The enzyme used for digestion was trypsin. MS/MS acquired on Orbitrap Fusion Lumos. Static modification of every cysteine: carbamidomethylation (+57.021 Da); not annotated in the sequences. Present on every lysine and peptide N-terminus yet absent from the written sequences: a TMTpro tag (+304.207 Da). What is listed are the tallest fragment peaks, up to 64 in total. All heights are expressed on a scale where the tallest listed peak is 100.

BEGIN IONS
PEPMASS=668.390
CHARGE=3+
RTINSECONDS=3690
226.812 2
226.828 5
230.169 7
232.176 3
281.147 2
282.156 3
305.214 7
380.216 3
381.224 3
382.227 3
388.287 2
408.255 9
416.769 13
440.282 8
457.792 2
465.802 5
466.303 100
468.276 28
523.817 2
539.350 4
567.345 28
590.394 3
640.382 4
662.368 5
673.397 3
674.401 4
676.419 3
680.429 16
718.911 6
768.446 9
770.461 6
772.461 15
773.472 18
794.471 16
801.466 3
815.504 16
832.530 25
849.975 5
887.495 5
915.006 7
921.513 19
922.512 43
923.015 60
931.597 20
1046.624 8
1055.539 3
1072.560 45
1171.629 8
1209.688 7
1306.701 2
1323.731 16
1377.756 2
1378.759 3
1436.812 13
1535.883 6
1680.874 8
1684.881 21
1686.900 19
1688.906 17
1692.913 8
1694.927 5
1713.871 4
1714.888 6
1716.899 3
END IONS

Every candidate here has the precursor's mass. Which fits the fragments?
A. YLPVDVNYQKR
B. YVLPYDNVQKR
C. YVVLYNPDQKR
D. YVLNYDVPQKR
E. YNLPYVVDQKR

Chosen: D (YVLNYDVPQKR).

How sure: confident
Fragment ions: [(305.214, "whole tag"), (408.255, "y4-NH3²⁺"), (416.769, "y4²⁺"), (440.282, "a1"), (457.792, "y5-NH3²⁺"), (466.303, "y5²⁺"), (468.276, "b1"), (523.817, "y6²⁺"), (539.350, "a2"), (567.345, "b2"), (590.394, "y2-NH3"), (662.368, "y8²⁺"), (680.429, "b3"), (718.911, "y9²⁺"), (768.446, "y10²⁺"), (794.471, "b4"), (815.504, "y4-NH3"), (832.530, "y4"), (931.597, "y5"), (1046.624, "y6"), (1055.539, "b6-NH3"), (1072.560, "b6"), (1171.629, "b7"), (1209.688, "y7"), (1306.701, "y8-NH3"), (1323.731, "y8"), (1436.812, "y9"), (1535.883, "y10")]